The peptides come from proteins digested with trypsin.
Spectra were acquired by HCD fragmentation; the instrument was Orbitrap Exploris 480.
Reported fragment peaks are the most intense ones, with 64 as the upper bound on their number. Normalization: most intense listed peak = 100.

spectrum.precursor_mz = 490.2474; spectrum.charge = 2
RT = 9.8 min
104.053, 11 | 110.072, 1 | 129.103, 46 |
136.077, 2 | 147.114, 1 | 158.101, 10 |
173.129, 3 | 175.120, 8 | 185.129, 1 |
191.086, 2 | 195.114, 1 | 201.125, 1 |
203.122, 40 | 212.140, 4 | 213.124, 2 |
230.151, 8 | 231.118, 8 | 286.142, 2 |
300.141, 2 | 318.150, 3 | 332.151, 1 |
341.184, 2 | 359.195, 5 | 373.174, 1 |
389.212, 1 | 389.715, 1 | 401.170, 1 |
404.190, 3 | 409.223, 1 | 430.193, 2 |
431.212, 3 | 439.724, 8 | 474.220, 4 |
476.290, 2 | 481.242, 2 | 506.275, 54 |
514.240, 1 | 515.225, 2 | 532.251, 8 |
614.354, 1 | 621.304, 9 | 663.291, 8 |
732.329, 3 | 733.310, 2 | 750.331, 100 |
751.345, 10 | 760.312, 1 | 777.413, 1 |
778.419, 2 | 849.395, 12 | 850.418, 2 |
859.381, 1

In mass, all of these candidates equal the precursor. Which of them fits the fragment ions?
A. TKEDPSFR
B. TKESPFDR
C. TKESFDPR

It is A, TKEDPSFR. The number of matched b and y ions is 9 for A, 6 for B and 6 for C.

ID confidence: 99%
Peak assignments:
- 175.120: y1
- 409.223: y3
- 506.275: y4
- 621.304: y5
- 439.724: y7^2+
- 230.151: b2
- 359.195: b3
- 474.220: b4
- 286.142: b5^2+
- 732.329: y6-H2O
- 431.212: y7-NH3^2+
- 212.140: b2-H2O
- 213.124: b2-NH3
- 341.184: b3-H2O
- 481.242: parent-H2O^2+
- 373.174: int(KED)